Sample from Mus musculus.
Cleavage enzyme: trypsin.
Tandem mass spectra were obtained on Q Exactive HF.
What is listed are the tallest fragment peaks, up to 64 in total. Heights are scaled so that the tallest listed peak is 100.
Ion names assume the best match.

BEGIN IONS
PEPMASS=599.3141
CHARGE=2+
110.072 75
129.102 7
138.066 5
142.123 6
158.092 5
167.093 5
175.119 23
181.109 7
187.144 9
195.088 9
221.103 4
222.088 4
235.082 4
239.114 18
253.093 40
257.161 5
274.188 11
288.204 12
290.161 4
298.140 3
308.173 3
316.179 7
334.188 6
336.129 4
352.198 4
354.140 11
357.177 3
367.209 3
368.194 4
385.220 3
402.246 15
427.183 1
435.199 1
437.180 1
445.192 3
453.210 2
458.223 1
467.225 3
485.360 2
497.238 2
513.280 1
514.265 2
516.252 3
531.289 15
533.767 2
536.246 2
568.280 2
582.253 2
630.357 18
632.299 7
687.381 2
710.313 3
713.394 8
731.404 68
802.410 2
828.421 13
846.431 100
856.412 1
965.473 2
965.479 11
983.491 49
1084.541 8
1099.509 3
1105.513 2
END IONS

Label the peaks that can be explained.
[(110.072, "H immonium"), (158.092, "y_1-17"), (175.119, "y_1"), (187.144, "a_2"), (221.103, "TH-18 internal"), (239.114, "TH internal"), (253.093, "HD internal"), (257.161, "y_2-17"), (274.188, "y_2"), (334.188, "b_3-18"), (336.129, "THD-18 internal"), (352.198, "b_3"), (354.140, "THD internal"), (357.177, "VEQ internal"), (385.220, "y_3-17"), (402.246, "y_3"), (445.192, "DTVE internal"), (453.210, "HDTV internal"), (458.223, "TVEQ internal"), (467.225, "b_4"), (513.280, "y_4-18"), (514.265, "y_4-17"), (531.289, "y_4"), (533.767, "y_9-18^2"), (630.357, "y_5"), (713.394, "y_6-18"), (731.404, "y_6"), (828.421, "y_7-18"), (846.431, "y_7"), (965.479, "y_8-18"), (983.491, "y_8"), (1084.541, "y_9")]

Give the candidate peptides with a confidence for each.
LTHDTVEQVR - 99%

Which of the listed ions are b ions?
b3 and b4.

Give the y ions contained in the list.
y1, y2, y3, y4, y5, y6, y7, y8 and y9.